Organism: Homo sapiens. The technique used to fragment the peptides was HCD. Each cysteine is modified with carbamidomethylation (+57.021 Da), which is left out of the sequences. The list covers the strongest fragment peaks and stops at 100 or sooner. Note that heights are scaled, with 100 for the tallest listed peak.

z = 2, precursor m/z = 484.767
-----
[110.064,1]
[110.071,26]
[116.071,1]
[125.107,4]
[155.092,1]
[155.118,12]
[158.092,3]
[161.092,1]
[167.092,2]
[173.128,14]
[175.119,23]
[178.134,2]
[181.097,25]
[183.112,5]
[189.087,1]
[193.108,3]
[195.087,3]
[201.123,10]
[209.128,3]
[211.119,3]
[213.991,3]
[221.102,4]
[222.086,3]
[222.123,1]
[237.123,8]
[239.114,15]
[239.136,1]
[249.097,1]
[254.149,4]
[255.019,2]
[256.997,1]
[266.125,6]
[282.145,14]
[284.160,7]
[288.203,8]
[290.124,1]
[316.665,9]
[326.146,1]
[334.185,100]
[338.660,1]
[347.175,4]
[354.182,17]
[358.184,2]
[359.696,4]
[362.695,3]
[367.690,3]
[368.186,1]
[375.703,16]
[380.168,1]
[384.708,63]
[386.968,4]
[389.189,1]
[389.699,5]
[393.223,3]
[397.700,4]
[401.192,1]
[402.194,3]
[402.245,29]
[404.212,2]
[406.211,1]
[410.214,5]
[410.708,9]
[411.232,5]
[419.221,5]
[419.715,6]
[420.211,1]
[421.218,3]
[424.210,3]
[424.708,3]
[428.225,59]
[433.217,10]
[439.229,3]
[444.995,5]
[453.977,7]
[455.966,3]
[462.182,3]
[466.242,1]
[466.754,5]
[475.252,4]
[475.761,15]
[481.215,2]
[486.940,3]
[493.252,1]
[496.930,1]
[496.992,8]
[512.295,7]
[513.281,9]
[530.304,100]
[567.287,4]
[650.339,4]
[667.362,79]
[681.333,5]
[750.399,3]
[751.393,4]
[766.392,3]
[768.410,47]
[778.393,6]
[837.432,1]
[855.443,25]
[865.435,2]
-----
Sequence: LSTHQNIR - 0.99
Modifications: none; Monoisotopic mass: 967.5199 Da; Explained intensity: 74%; From protein: Malonate--CoA ligase ACSF3, mitochondrial (ACSF3, Q4G176); Residues: 213-220; Stretches of unproven order: none
Marked peaks:
- H immonium, 110.071
- y1-NH3, 158.092
- internal-ST-CO, 161.092
- a2, 173.128
- y1, 175.119
- b2-H2O, 183.112
- internal-ST, 189.087
- b2, 201.123
- internal-TH-CO, 211.119
- internal-TH-H2O, 221.102
- internal-TH, 239.114
- internal-HQ, 266.125
- b3-H2O, 284.160
- y2, 288.203
- internal-STH, 326.146
- y5 2+, 334.185
- y6-H2O 2+, 375.703
- internal-HQN, 380.168
- y6 2+, 384.708
- y3, 402.245
- a4, 411.232
- y7-H2O 2+, 419.221
- y7-NH3 2+, 419.715
- b4-H2O, 421.218
- y7 2+, 428.225
- b4, 439.229
- prec-H2O 2+, 475.761
- internal-THQN, 481.215
- internal-HQNI, 493.252
- y4-H2O, 512.295
- y4-NH3, 513.281
- y4, 530.304
- b5, 567.287
- y5-NH3, 650.339
- y5, 667.362
- b6, 681.333
- y6-H2O, 750.399
- y6, 768.410
- y7-H2O, 837.432
- y7, 855.443